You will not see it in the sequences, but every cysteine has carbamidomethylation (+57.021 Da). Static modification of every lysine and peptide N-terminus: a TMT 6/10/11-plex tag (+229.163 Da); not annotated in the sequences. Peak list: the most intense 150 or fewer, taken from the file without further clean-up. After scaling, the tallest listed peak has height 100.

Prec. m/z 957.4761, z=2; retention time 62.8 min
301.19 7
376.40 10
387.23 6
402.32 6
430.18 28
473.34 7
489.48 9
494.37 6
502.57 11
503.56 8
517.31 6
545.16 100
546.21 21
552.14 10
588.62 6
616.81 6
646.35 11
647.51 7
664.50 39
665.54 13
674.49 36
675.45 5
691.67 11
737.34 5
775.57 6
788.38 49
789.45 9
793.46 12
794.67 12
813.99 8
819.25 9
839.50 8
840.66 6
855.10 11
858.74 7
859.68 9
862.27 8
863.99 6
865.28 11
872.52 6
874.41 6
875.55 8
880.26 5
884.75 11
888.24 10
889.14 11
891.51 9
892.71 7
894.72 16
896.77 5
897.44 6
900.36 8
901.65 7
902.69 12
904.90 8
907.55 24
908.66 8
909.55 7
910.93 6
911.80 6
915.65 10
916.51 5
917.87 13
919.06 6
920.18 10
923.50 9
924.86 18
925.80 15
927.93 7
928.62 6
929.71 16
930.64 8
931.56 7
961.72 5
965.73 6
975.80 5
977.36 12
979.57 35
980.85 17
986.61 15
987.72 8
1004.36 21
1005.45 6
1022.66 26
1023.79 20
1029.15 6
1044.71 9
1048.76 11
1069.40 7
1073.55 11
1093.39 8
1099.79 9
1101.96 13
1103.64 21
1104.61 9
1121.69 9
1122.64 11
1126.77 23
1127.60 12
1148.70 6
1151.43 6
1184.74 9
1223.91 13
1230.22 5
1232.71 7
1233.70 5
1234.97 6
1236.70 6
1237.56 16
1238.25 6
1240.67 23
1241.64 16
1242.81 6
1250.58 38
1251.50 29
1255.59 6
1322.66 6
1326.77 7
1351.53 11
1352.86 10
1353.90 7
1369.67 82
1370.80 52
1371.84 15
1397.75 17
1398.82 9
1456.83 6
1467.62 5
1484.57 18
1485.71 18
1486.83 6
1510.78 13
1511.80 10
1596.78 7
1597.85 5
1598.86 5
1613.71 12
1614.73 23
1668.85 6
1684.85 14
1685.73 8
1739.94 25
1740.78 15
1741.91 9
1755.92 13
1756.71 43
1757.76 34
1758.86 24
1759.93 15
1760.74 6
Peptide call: AEDENFSVEFLSAAR, firm
Modifications: only the fixed ones
Calculated monoisotopic mass: 1912.9370 Da
Error: +0.4 ppm
Matched intensity: 48%
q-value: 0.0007
From protein: Calmodulin (PECAL_4P26370, A0A8J2X0P9)
Position in protein: 1277-1291
Residues whose order the peaks leave open: S12-A13
Peak assignments:
664.50 → y6
793.46 → y7
979.57 → y9
1126.77 → y10
1240.67 → y11
1369.67 → y12
1484.57 → y13
1613.71 → y14
301.19 → b1
430.18 → b2
545.16 → b3
674.49 → b4
788.38 → b5
1022.66 → b7
1121.69 → b8
1250.58 → b9
1397.75 → b10
1510.78 → b11
1668.85 → b13
1739.94 → b14
387.23 → y4-NH3
775.57 → y7-H2O
875.55 → y8-NH3
1467.62 → y13-NH3
1596.78 → y14-NH3
1103.64 → b8-H2O
1232.71 → b9-H2O
402.32 → a2
907.55 → a6
646.35 → a4 or y6-H2O
546.21 → b3 iso1
665.54 → y6 iso1
675.45 → b4 iso1
789.45 → b5 iso1
1023.79 → b7 iso1
1104.61 → b8-H2O iso1
1127.60 → y10 iso1
1241.64 → y11 iso1
1251.50 → b9 iso1
1370.80 → y12 iso1
1398.82 → b10 iso1
1485.71 → y13 iso1
1511.80 → b11 iso1
1740.78 → b14 iso1

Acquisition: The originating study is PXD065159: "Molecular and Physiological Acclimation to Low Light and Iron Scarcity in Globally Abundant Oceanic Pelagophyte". Taxon: Pelagomonas calceolata. The study examines how the marine pelagophyte Pelagomonas calceolata acclimates to combined iron and light limitation. Cultures grown at high or low light and iron replete, deplete, or iron-resupplied were sampled at day and night for TMT-labelled proteomics, pooled into five TMT 10-plex sets with internal reference channels and fractionated by high-pH chromatography. Proteolysis was carried out with trypsin. For these measurements the instrument was LTQ Orbitrap Velos and fragmentation was done by CID. The fragment scans are low resolution (about ±0.5 m/z).